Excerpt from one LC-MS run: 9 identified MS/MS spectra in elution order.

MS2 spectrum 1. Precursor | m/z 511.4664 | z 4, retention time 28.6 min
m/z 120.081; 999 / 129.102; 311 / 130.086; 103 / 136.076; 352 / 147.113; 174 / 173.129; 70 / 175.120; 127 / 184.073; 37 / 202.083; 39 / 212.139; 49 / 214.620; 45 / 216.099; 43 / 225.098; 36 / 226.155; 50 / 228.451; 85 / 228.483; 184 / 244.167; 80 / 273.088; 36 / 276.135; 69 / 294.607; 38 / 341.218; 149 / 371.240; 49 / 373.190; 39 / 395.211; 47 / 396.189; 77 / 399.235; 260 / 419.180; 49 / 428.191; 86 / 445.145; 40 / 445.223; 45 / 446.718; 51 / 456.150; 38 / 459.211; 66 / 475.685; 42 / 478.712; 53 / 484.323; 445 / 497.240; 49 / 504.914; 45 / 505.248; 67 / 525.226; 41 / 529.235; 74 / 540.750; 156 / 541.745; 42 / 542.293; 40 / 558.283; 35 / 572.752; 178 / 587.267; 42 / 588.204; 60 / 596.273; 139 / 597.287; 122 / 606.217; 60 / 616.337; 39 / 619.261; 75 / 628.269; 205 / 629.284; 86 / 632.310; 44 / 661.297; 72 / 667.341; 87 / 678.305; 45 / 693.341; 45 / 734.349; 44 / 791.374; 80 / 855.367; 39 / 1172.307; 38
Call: YGDGGSSFQSTTGHCVHM[Oxidation]R
Confidence: probable
Molecular formula: C83H123N27O30S2
Calculated monoisotopic mass: 2041.8371 Da
Matched peaks:
m/z 120.081; 999 <Imm-F> / 129.102; 311 <?> / 130.086; 103 <?> / 136.076; 352 <Imm-Y> / 147.113; 174 <?> / 173.129; 70 <?> / 175.120; 127 <y1> / 184.073; 37 <int GGS-H2O> / 202.083; 39 <int GGS> / 212.139; 49 <?> / 214.620; 45 <?> / 216.099; 43 <?> / 225.098; 36 <?> / 226.155; 50 <?> / 228.451; 85 <?> / 228.483; 184 <?> / 244.167; 80 <?> / 273.088; 36 <?> / 276.135; 69 <?> / 294.607; 38 <?> / 341.218; 149 <?> / 371.240; 49 <?> / 373.190; 39 <?> / 395.211; 47 <?> / 396.189; 77 <y7-CH4SO²⁺> / 399.235; 260 <?> / 419.180; 49 <?> / 428.191; 86 <y7²⁺> / 445.145; 40 <?> / 445.223; 45 <?> / 446.718; 51 <?> / 456.150; 38 <?> / 459.211; 66 <y3> / 475.685; 42 <?> / 478.712; 53 <y8²⁺> / 484.323; 445 <?> / 497.240; 49 <y9-CH4SO²⁺> / 504.914; 45 <?> / 505.248; 67 <?> / 525.226; 41 <?> / 529.235; 74 <y9²⁺> / 540.750; 156 <y10-CH4SO²⁺> / 541.745; 42 <?> / 542.293; 40 <?> / 558.283; 35 <y4> / 572.752; 178 <y10²⁺> / 587.267; 42 <?> / 588.204; 60 <?> / 596.273; 139 <?> / 597.287; 122 <?> / 606.217; 60 <b7-H2O> / 616.337; 39 <?> / 619.261; 75 <?> / 628.269; 205 <y11-NH3²⁺> / 629.284; 86 <?> / 632.310; 44 <?> / 661.297; 72 <y5> / 667.341; 87 <?> / 678.305; 45 <?> / 693.341; 45 <?> / 734.349; 44 <y6-CH4SO> / 791.374; 80 <y7-CH4SO> / 855.367; 39 <y7> / 1172.307; 38 <?>

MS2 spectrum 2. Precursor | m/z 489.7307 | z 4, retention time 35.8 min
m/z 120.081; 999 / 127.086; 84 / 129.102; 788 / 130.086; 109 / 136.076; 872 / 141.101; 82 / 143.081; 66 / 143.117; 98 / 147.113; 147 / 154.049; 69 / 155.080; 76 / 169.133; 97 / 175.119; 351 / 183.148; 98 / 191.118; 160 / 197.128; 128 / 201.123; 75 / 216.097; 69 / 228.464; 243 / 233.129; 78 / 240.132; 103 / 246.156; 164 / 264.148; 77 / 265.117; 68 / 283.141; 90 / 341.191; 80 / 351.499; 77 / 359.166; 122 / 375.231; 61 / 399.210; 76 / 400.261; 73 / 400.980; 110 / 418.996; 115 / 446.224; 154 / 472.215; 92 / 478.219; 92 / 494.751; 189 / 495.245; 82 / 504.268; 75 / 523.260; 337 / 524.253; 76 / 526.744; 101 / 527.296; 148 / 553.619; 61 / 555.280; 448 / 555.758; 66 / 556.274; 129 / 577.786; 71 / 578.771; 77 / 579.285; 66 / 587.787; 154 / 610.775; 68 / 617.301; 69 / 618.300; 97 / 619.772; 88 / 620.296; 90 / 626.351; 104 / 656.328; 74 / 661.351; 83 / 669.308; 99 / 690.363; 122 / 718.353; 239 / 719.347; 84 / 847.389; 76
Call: SDRPVYEGPSM[Oxidation]FGGERR
Confidence: probable
Molecular formula: C82H126N26O28S
Calculated monoisotopic mass: 1954.8956 Da
Matched peaks:
m/z 120.081; 999 <Imm-F> / 127.086; 84 <?> / 129.102; 788 <?> / 130.086; 109 <?> / 136.076; 872 <Imm-Y> / 141.101; 82 <?> / 143.081; 66 <?> / 143.117; 98 <?> / 147.113; 147 <?> / 154.049; 69 <?> / 155.080; 76 <?> / 169.133; 97 <?> / 175.119; 351 <y1> / 183.148; 98 <?> / 191.118; 160 <?> / 197.128; 128 <?> / 201.123; 75 <?> / 216.097; 69 <?> / 228.464; 243 <?> / 233.129; 78 <?> / 240.132; 103 <?> / 246.156; 164 <?> / 264.148; 77 <?> / 265.117; 68 <?> / 283.141; 90 <?> / 341.191; 80 <?> / 351.499; 77 <y9³⁺> / 359.166; 122 <b3> / 375.231; 61 <?> / 399.210; 76 <?> / 400.261; 73 <?> / 400.980; 110 <?> / 418.996; 115 <?> / 446.224; 154 <?> / 472.215; 92 <?> / 478.219; 92 <y8²⁺> / 494.751; 189 <?> / 495.245; 82 <?> / 504.268; 75 <?> / 523.260; 337 <?> / 524.253; 76 <?> / 526.744; 101 <y9²⁺> / 527.296; 148 <?> / 553.619; 61 <?> / 555.280; 448 <b5> / 555.758; 66 <?> / 556.274; 129 <?> / 577.786; 71 <?> / 578.771; 77 <?> / 579.285; 66 <?> / 587.787; 154 <?> / 610.775; 68 <y11-H2O²⁺> / 617.301; 69 <?> / 618.300; 97 <?> / 619.772; 88 <y11²⁺> / 620.296; 90 <?> / 626.351; 104 <?> / 656.328; 74 <?> / 661.351; 83 <?> / 669.308; 99 <?> / 690.363; 122 <?> / 718.353; 239 <b6> / 719.347; 84 <?> / 847.389; 76 <b7>

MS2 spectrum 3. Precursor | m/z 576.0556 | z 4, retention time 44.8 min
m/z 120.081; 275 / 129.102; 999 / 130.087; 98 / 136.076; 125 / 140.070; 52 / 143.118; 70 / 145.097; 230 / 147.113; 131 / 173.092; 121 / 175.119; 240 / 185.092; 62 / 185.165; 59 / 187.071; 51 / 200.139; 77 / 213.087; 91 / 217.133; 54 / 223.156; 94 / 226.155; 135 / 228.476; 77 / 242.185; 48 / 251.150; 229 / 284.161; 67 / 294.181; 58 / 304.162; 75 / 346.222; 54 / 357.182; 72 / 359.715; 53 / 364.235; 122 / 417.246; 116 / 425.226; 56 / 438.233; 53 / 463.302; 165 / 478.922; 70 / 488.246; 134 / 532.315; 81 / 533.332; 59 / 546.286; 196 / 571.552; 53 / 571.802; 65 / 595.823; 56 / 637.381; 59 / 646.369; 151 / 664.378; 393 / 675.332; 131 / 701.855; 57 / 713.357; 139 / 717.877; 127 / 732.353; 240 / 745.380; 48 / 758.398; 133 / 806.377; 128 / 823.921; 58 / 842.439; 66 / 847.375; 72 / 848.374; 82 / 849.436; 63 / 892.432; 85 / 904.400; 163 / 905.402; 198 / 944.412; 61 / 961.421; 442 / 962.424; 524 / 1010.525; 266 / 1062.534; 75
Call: ETAKPKPDPFKGIGQEHFFK
Confidence: probable
Molecular formula: C108H161N27O29
Calculated monoisotopic mass: 2300.1954 Da
Matched peaks:
m/z 120.081; 275 <Imm-F> / 129.102; 999 <y1-H2O> / 130.087; 98 <y1-NH3> / 136.076; 125 <?> / 140.070; 52 <?> / 143.118; 70 <?> / 145.097; 230 <?> / 147.113; 131 <y1> / 173.092; 121 <?> / 175.119; 240 <?> / 185.092; 62 <?> / 185.165; 59 <?> / 187.071; 51 <?> / 200.139; 77 <?> / 213.087; 91 <b2-H2O> / 217.133; 54 <?> / 223.156; 94 <?> / 226.155; 135 <?> / 228.476; 77 <?> / 242.185; 48 <?> / 251.150; 229 <?> / 284.161; 67 <?> / 294.181; 58 <y2> / 304.162; 75 <?> / 346.222; 54 <?> / 357.182; 72 <?> / 359.715; 53 <?> / 364.235; 122 <?> / 417.246; 116 <?> / 425.226; 56 <b8-H2O²⁺> / 438.233; 53 <?> / 463.302; 165 <?> / 478.922; 70 <y12³⁺> / 488.246; 134 <?> / 532.315; 81 <?> / 533.332; 59 <?> / 546.286; 196 <?> / 571.552; 53 <precursor-H2O⁴⁺> / 571.802; 65 <precursor-NH3⁴⁺> / 595.823; 56 <y10²⁺> / 637.381; 59 <?> / 646.369; 151 <?> / 664.378; 393 <?> / 675.332; 131 <?> / 701.855; 57 <?> / 713.357; 139 <?> / 717.877; 127 <y12²⁺> / 732.353; 240 <?> / 745.380; 48 <?> / 758.398; 133 <?> / 806.377; 128 <?> / 823.921; 58 <y14²⁺> / 842.439; 66 <?> / 847.375; 72 <?> / 848.374; 82 <?> / 849.436; 63 <?> / 892.432; 85 <y7> / 904.400; 163 <?> / 905.402; 198 <?> / 944.412; 61 <?> / 961.421; 442 <?> / 962.424; 524 <?> / 1010.525; 266 <?> / 1062.534; 75 <y9>
Probably co-isolated: TASTLLKPAPSGLPSER/3 at m/z 575.66, with 173.09 (b2); 175.12 (y1); 304.16 (y2); 488.25 (y4); 745.38 (y7); 842.44 (y8); 1010.53 (y10)

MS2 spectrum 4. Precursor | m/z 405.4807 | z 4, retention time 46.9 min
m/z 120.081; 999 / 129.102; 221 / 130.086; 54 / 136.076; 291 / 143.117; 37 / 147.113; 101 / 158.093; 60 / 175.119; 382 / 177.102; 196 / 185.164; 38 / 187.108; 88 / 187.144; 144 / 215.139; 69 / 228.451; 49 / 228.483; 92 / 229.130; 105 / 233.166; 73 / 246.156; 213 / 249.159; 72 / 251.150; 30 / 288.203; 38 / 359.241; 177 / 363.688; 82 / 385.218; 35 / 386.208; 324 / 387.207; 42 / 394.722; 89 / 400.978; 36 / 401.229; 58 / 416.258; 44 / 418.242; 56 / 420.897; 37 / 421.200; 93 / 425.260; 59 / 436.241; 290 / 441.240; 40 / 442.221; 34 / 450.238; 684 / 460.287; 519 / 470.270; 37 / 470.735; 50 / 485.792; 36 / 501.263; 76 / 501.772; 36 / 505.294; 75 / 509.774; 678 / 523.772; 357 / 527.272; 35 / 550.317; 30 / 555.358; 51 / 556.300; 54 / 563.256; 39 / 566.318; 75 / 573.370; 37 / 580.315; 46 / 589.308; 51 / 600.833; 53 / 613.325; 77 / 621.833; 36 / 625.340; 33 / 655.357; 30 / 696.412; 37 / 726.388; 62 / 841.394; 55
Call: RTERVEQFLTIAR
Confidence: secure
Molecular formula: C70H119N23O21
Calculated monoisotopic mass: 1617.8951 Da
Matched peaks:
m/z 120.081; 999 <Imm-F> / 129.102; 221 <?> / 130.086; 54 <?> / 136.076; 291 <?> / 143.117; 37 <?> / 147.113; 101 <?> / 158.093; 60 <y1-NH3> / 175.119; 382 <y1> / 177.102; 196 <?> / 185.164; 38 <?> / 187.108; 88 <?> / 187.144; 144 <int LT-CO> / 215.139; 69 <int LT> / 228.451; 49 <?> / 228.483; 92 <?> / 229.130; 105 <y2-NH3> / 233.166; 73 <?> / 246.156; 213 <y2> / 249.159; 72 <?> / 251.150; 30 <?> / 288.203; 38 <?> / 359.241; 177 <y3> / 363.688; 82 <?> / 385.218; 35 <int ERV> / 386.208; 324 <b6²⁺> / 387.207; 42 <?> / 394.722; 89 <?> / 400.978; 36 <precursor-H2O⁴⁺> / 401.229; 58 <precursor-H2O⁴⁺ 13C> / 416.258; 44 <?> / 418.242; 56 <?> / 420.897; 37 <b10³⁺> / 421.200; 93 <?> / 425.260; 59 <?> / 436.241; 290 <?> / 441.240; 40 <?> / 442.221; 34 <?> / 450.238; 684 <b7²⁺> / 460.287; 519 <y4> / 470.270; 37 <?> / 470.735; 50 <?> / 485.792; 36 <?> / 501.263; 76 <?> / 501.772; 36 <?> / 505.294; 75 <?> / 509.774; 678 <?> / 523.772; 357 <b8²⁺> / 527.272; 35 <?> / 550.317; 30 <?> / 555.358; 51 <y5-H2O> / 556.300; 54 <?> / 563.256; 39 <?> / 566.318; 75 <?> / 573.370; 37 <y5> / 580.315; 46 <b9²⁺> / 589.308; 51 <?> / 600.833; 53 <?> / 613.325; 77 <?> / 621.833; 36 <b10-H2O²⁺> / 625.340; 33 <b5-NH3> / 655.357; 30 <?> / 696.412; 37 <?> / 726.388; 62 <?> / 841.394; 55 <?>

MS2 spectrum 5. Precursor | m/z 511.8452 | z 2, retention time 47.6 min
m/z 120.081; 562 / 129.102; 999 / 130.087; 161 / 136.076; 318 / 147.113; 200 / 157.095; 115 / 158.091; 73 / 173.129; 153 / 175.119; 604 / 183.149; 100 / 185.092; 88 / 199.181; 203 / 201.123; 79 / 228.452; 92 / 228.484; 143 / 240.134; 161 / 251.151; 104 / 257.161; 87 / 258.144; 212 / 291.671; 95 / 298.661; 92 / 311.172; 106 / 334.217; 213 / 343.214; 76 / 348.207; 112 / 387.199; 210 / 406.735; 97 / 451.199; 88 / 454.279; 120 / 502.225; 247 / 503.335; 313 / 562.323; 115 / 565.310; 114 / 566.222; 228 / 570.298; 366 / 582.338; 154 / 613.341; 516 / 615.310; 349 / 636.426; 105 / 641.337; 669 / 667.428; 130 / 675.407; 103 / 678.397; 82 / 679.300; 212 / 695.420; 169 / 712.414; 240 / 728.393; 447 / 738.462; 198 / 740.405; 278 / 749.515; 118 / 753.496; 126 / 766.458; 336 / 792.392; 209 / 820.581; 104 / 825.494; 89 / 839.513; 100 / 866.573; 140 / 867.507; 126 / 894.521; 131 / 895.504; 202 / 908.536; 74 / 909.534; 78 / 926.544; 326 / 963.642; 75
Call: RIAVPVLVR
Confidence: probable
Molecular formula: C47H87N15O10
Calculated monoisotopic mass: 1021.6760 Da
Matched peaks:
m/z 120.081; 562 <?> / 129.102; 999 <?> / 130.087; 161 <?> / 136.076; 318 <?> / 147.113; 200 <?> / 157.095; 115 <?> / 158.091; 73 <y1-NH3> / 173.129; 153 <?> / 175.119; 604 <y1> / 183.149; 100 <?> / 185.092; 88 <?> / 199.181; 203 <?> / 201.123; 79 <?> / 228.452; 92 <?> / 228.484; 143 <?> / 240.134; 161 <?> / 251.151; 104 <?> / 257.161; 87 <y2-NH3> / 258.144; 212 <?> / 291.671; 95 <?> / 298.661; 92 <?> / 311.172; 106 <?> / 334.217; 213 <?> / 343.214; 76 <?> / 348.207; 112 <?> / 387.199; 210 <?> / 406.735; 97 <?> / 451.199; 88 <?> / 454.279; 120 <?> / 502.225; 247 <?> / 503.335; 313 <precursor-NH3²⁺> / 562.323; 115 <?> / 565.310; 114 <?> / 566.222; 228 <?> / 570.298; 366 <?> / 582.338; 154 <?> / 613.341; 516 <?> / 615.310; 349 <?> / 636.426; 105 <b6> / 641.337; 669 <?> / 667.428; 130 <?> / 675.407; 103 <?> / 678.397; 82 <?> / 679.300; 212 <?> / 695.420; 169 <?> / 712.414; 240 <?> / 728.393; 447 <?> / 738.462; 198 <?> / 740.405; 278 <?> / 749.515; 118 <b7> / 753.496; 126 <y7> / 766.458; 336 <?> / 792.392; 209 <?> / 820.581; 104 <?> / 825.494; 89 <?> / 839.513; 100 <?> / 866.573; 140 <y8> / 867.507; 126 <?> / 894.521; 131 <?> / 895.504; 202 <?> / 908.536; 74 <?> / 909.534; 78 <?> / 926.544; 326 <?> / 963.642; 75 <?>
Probably co-isolated: ARDINAVLIDM[Oxidation]ER/3 at m/z 511.27, with 451.20 (y3); 566.22 (y4); 570.30 (b5); 641.34 (b6); 740.41 (b7); 792.39 (y6)

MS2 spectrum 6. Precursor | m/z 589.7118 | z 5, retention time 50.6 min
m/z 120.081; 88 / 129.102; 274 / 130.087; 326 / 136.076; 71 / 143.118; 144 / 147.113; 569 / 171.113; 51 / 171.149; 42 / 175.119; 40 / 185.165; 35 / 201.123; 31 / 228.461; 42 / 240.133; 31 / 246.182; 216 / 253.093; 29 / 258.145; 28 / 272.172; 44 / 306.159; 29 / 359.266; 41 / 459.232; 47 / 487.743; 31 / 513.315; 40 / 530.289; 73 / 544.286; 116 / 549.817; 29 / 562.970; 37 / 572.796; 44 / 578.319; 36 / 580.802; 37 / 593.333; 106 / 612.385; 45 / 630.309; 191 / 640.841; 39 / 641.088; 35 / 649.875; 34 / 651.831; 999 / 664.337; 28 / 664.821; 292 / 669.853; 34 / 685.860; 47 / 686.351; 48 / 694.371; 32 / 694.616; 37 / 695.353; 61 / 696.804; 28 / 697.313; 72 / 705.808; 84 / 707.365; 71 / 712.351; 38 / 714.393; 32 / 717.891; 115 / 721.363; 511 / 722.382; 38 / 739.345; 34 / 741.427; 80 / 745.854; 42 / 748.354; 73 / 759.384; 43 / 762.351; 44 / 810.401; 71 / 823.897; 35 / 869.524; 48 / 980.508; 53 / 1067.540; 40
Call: AVVDHMEPRVPASQELSTQKEVQLPR
Confidence: secure
Molecular formula: C126H210N38O41S
Calculated monoisotopic mass: 2943.5236 Da
Matched peaks:
m/z 120.081; 88 <?> / 129.102; 274 <?> / 130.087; 326 <?> / 136.076; 71 <?> / 143.118; 144 <a2> / 147.113; 569 <?> / 171.113; 51 <b2> / 171.149; 42 <?> / 175.119; 40 <y1> / 185.165; 35 <?> / 201.123; 31 <?> / 228.461; 42 <?> / 240.133; 31 <?> / 246.182; 216 <?> / 253.093; 29 <?> / 258.145; 28 <?> / 272.172; 44 <y2> / 306.159; 29 <?> / 359.266; 41 <?> / 459.232; 47 <?> / 487.743; 31 <?> / 513.315; 40 <y4> / 530.289; 73 <?> / 544.286; 116 <?> / 549.817; 29 <y9²⁺> / 562.970; 37 <?> / 572.796; 44 <?> / 578.319; 36 <?> / 580.802; 37 <?> / 593.333; 106 <y10²⁺> / 612.385; 45 <y5> / 630.309; 191 <?> / 640.841; 39 <?> / 641.088; 35 <?> / 649.875; 34 <y11²⁺> / 651.831; 999 <b12²⁺> / 664.337; 28 <?> / 664.821; 292 <?> / 669.853; 34 <?> / 685.860; 47 <?> / 686.351; 48 <b13-H2O²⁺> / 694.371; 32 <?> / 694.616; 37 <?> / 695.353; 61 <b13²⁺> / 696.804; 28 <?> / 697.313; 72 <?> / 705.808; 84 <?> / 707.365; 71 <?> / 712.351; 38 <?> / 714.393; 32 <y12²⁺> / 717.891; 115 <?> / 721.363; 511 <?> / 722.382; 38 <?> / 739.345; 34 <?> / 741.427; 80 <y6> / 745.854; 42 <?> / 748.354; 73 <?> / 759.384; 43 <b14²⁺> / 762.351; 44 <?> / 810.401; 71 <?> / 823.897; 35 <b15²⁺> / 869.524; 48 <y7> / 980.508; 53 <?> / 1067.540; 40 <?>

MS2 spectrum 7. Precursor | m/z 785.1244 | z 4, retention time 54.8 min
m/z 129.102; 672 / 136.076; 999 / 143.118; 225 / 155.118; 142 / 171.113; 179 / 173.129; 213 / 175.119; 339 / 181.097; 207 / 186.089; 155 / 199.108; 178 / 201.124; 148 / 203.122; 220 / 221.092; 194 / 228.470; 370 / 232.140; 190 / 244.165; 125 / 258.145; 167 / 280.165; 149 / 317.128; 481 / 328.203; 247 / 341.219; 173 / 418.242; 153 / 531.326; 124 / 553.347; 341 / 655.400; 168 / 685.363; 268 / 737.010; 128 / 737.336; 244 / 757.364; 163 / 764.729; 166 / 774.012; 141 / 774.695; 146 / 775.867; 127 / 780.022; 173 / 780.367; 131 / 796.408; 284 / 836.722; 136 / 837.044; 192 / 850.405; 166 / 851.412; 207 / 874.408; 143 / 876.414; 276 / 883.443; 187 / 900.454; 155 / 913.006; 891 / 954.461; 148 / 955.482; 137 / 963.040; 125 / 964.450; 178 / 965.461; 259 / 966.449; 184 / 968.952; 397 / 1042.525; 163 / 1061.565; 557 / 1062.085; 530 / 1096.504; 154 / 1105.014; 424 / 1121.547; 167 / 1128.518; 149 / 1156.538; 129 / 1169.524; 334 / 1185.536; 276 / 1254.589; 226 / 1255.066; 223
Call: MGQLSLGLESGQGQGQHEESWQDVPQRR
Confidence: probable
Molecular formula: C130H205N43O46S
Calculated monoisotopic mass: 3136.4745 Da
Matched peaks:
m/z 129.102; 672 <?> / 136.076; 999 <?> / 143.118; 225 <?> / 155.118; 142 <?> / 171.113; 179 <?> / 173.129; 213 <?> / 175.119; 339 <y1> / 181.097; 207 <?> / 186.089; 155 <?> / 199.108; 178 <?> / 201.124; 148 <?> / 203.122; 220 <?> / 221.092; 194 <?> / 228.470; 370 <?> / 232.140; 190 <?> / 244.165; 125 <?> / 258.145; 167 <int SLG> / 280.165; 149 <?> / 317.128; 481 <b3> / 328.203; 247 <y5²⁺> / 341.219; 173 <?> / 418.242; 153 <?> / 531.326; 124 <?> / 553.347; 341 <?> / 655.400; 168 <y5> / 685.363; 268 <?> / 737.010; 128 <y19³⁺> / 737.336; 244 <?> / 757.364; 163 <?> / 764.729; 166 <?> / 774.012; 141 <?> / 774.695; 146 <?> / 775.867; 127 <?> / 780.022; 173 <y20³⁺> / 780.367; 131 <?> / 796.408; 284 <?> / 836.722; 136 <y22³⁺> / 837.044; 192 <?> / 850.405; 166 <?> / 851.412; 207 <?> / 874.408; 143 <?> / 876.414; 276 <y14²⁺> / 883.443; 187 <?> / 900.454; 155 <?> / 913.006; 891 <?> / 954.461; 148 <?> / 955.482; 137 <?> / 963.040; 125 <?> / 964.450; 178 <?> / 965.461; 259 <?> / 966.449; 184 <?> / 968.952; 397 <y16²⁺> / 1042.525; 163 <?> / 1061.565; 557 <?> / 1062.085; 530 <?> / 1096.504; 154 <y19-NH3²⁺> / 1105.014; 424 <y19²⁺> / 1121.547; 167 <?> / 1128.518; 149 <?> / 1156.538; 129 <?> / 1169.524; 334 <y20²⁺> / 1185.536; 276 <?> / 1254.589; 226 <y22²⁺> / 1255.066; 223 <?>
Probably co-isolated: YGYGYNGM[Oxidation]DLSVGR/2 at m/z 784.35, with 221.09 (b2); 232.14 (y2); 418.24 (y4); 531.33 (y5); 850.41 (y8); 964.45 (y9)

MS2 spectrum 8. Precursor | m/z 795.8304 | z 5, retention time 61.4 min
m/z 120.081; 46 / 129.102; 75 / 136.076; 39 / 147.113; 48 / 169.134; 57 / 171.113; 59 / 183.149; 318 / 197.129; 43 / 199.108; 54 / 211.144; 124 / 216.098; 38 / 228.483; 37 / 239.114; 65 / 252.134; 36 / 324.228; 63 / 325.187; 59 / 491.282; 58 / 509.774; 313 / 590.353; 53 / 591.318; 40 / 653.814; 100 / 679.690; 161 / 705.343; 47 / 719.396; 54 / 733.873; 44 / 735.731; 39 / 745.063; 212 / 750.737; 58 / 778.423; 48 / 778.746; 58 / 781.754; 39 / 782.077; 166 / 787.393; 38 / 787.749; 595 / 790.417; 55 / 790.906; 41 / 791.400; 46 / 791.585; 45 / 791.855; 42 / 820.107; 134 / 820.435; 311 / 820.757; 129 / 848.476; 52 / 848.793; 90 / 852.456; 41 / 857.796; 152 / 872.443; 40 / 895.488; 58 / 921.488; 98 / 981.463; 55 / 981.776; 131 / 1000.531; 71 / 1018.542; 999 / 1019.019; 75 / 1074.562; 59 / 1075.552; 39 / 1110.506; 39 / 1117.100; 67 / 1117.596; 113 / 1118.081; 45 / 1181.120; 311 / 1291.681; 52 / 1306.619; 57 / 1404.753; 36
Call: VDTVSEKPREEPVLKEEAPVQPILSSVPTTEVSTGVK
Confidence: probable
Molecular formula: C174H292N44O61
Calculated monoisotopic mass: 3974.1100 Da
Matched peaks:
m/z 120.081; 46 <?> / 129.102; 75 <y1-H2O> / 136.076; 39 <?> / 147.113; 48 <y1> / 169.134; 57 <int PV-CO> / 171.113; 59 <int PT-CO> / 183.149; 318 <int PI-CO> / 197.129; 43 <int PV> / 199.108; 54 <int PT> / 211.144; 124 <int PI> / 216.098; 38 <?> / 228.483; 37 <?> / 239.114; 65 <?> / 252.134; 36 <?> / 324.228; 63 <int PIL> / 325.187; 59 <int PVQ> / 491.282; 58 <y5> / 509.774; 313 <y10²⁺> / 590.353; 53 <y6> / 591.318; 40 <?> / 653.814; 100 <?> / 679.690; 161 <b18³⁺> / 705.343; 47 <?> / 719.396; 54 <y7> / 733.873; 44 <b13²⁺> / 735.731; 39 <?> / 745.063; 212 <b20³⁺> / 750.737; 58 <?> / 778.423; 48 <?> / 778.746; 58 <?> / 781.754; 39 <?> / 782.077; 166 <?> / 787.393; 38 <?> / 787.749; 595 <b21³⁺> / 790.417; 55 <b14²⁺> / 790.906; 41 <?> / 791.400; 46 <?> / 791.585; 45 <?> / 791.855; 42 <?> / 820.107; 134 <b22³⁺> / 820.435; 311 <y8> / 820.757; 129 <?> / 848.476; 52 <?> / 848.793; 90 <?> / 852.456; 41 <?> / 857.796; 152 <b23³⁺> / 872.443; 40 <?> / 895.488; 58 <b24³⁺> / 921.488; 98 <y9> / 981.463; 55 <?> / 981.776; 131 <?> / 1000.531; 71 <y10-H2O> / 1018.542; 999 <y10> / 1019.019; 75 <b18²⁺> / 1074.562; 59 <?> / 1075.552; 39 <?> / 1110.506; 39 <?> / 1117.100; 67 <b20²⁺> / 1117.596; 113 <y11> / 1118.081; 45 <?> / 1181.120; 311 <b21²⁺> / 1291.681; 52 <y13> / 1306.619; 57 <?> / 1404.753; 36 <y14>

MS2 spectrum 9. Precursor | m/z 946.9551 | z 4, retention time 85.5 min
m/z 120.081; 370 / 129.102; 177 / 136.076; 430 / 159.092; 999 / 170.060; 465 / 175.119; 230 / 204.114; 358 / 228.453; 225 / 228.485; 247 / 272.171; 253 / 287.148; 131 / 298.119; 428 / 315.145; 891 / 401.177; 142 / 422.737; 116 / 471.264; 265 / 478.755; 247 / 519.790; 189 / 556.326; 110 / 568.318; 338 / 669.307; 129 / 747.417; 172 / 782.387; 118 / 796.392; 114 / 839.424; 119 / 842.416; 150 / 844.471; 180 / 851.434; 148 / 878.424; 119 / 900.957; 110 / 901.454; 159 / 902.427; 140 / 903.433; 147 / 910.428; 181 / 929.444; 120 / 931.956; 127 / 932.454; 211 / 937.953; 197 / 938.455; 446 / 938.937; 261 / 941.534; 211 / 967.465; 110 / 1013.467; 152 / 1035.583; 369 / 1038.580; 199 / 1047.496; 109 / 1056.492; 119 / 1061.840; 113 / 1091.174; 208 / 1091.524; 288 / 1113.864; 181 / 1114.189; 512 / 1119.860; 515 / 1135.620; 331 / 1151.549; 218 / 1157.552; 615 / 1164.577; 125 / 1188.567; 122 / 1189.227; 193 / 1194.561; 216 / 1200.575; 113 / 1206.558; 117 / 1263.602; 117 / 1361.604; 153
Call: WQISSFEEQDAHELFHVITSSLEDERDRQPR
Confidence: probable
Molecular formula: C164H246N48O56
Calculated monoisotopic mass: 3783.7877 Da
Matched peaks:
m/z 120.081; 370 <Imm-F> / 129.102; 177 <?> / 136.076; 430 <?> / 159.092; 999 <Imm-W> / 170.060; 465 <?> / 175.119; 230 <y1> / 204.114; 358 <?> / 228.453; 225 <?> / 228.485; 247 <?> / 272.171; 253 <y2> / 287.148; 131 <a2> / 298.119; 428 <b2-NH3> / 315.145; 891 <b2> / 401.177; 142 <int DER> / 422.737; 116 <?> / 471.264; 265 <?> / 478.755; 247 <y7²⁺> / 519.790; 189 <?> / 556.326; 110 <y4> / 568.318; 338 <?> / 669.307; 129 <?> / 747.417; 172 <?> / 782.387; 118 <?> / 796.392; 114 <?> / 839.424; 119 <?> / 842.416; 150 <y14-H2O²⁺> / 844.471; 180 <?> / 851.434; 148 <y14²⁺> / 878.424; 119 <?> / 900.957; 110 <y15²⁺> / 901.454; 159 <y15²⁺ 13C> / 902.427; 140 <?> / 903.433; 147 <?> / 910.428; 181 <?> / 929.444; 120 <?> / 931.956; 127 <?> / 932.454; 211 <?> / 937.953; 197 <?> / 938.455; 446 <?> / 938.937; 261 <?> / 941.534; 211 <?> / 967.465; 110 <?> / 1013.467; 152 <?> / 1035.583; 369 <?> / 1038.580; 199 <?> / 1047.496; 109 <?> / 1056.492; 119 <?> / 1061.840; 113 <y26³⁺> / 1091.174; 208 <?> / 1091.524; 288 <?> / 1113.864; 181 <?> / 1114.189; 512 <?> / 1119.860; 515 <y28³⁺> / 1135.620; 331 <?> / 1151.549; 218 <?> / 1157.552; 615 <y29³⁺> / 1164.577; 125 <?> / 1188.567; 122 <?> / 1189.227; 193 <?> / 1194.561; 216 <?> / 1200.575; 113 <y9> / 1206.558; 117 <?> / 1263.602; 117 <?> / 1361.604; 153 <?>

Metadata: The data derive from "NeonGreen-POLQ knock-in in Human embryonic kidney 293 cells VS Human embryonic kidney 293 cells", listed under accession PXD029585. The sample analysed here came from Homo sapiens. Experimental condition: strain: HEK-293T; material: nuclear extract; extract: mNeonGreen-Trap immunoprecipitation. Digestion: trypsin. Acquisition: HCD on Orbitrap Exploris 480.